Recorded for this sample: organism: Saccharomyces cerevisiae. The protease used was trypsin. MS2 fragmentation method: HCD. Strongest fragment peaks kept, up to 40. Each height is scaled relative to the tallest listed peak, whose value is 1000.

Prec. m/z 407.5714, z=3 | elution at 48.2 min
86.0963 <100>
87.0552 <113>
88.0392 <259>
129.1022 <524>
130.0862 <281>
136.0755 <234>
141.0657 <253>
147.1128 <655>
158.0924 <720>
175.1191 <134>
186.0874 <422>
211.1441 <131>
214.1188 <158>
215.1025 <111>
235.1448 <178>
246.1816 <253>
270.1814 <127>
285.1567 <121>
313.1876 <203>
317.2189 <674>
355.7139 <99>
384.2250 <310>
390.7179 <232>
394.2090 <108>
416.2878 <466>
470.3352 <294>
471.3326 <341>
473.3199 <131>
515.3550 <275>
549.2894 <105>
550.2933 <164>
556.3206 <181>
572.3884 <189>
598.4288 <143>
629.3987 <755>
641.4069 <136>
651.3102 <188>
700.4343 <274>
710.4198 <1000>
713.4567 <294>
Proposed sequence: SSHPIEVPVKK
Match confidence: probable
Modified residues: none | Formula: C55H93N15O16 | Share of listed intensity explained: 18% | Backbone bonds with an ion: 3 of 10 | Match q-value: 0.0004 | Residues whose order the peaks leave open: S1-E6, P8-K10
Peak assignments:
ion	m/z
y1+	147.11
y4+	471.33
b6+	651.31
y1-H2O+	129.10
y1-NH3+	130.09
Imm-L/I	86.10
Probable co-eluting peptide: NANVVAVK (2+, m/z 407.74): b2+ 186.09, y2+ 246.18, y3+ 317.22, y4+ 416.29, y5+ 515.36, y6+ 629.40, y7+ 700.43